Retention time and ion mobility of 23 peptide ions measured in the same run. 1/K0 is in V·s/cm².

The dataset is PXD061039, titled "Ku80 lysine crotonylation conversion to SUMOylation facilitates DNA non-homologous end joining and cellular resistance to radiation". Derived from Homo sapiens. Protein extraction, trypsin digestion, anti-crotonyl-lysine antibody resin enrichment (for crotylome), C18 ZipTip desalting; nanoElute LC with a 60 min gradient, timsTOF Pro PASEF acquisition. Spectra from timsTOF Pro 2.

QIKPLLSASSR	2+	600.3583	12.0	0.955
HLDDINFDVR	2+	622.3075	29.8	0.957
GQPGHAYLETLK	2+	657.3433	14.4	0.985
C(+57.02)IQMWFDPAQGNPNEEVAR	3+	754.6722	57.8	0.910
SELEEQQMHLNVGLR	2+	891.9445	35.0	1.125
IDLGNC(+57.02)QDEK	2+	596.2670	9.6	0.900
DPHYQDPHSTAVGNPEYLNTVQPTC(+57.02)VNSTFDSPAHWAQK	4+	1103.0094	49.4	0.979
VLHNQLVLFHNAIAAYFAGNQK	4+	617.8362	66.2	0.896
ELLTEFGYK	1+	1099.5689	41.9	1.206
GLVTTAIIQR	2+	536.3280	32.4	0.886
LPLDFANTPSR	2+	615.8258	37.8	0.919
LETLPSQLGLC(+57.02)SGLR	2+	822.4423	54.1	1.076
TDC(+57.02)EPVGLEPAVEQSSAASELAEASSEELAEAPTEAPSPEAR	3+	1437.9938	74.7	1.250
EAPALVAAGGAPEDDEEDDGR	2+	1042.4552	27.7	1.169
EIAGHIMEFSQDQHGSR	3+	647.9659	20.7	0.909
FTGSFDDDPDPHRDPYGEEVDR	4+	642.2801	26.9	0.907
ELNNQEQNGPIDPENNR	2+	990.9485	14.1	1.119
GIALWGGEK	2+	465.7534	31.1	0.818
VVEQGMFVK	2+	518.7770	19.8	0.864
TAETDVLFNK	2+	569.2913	26.0	0.891
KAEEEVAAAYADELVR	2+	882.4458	39.0	1.116
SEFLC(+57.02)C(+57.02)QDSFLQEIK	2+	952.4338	61.6	1.155
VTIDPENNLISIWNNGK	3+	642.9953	70.0	0.891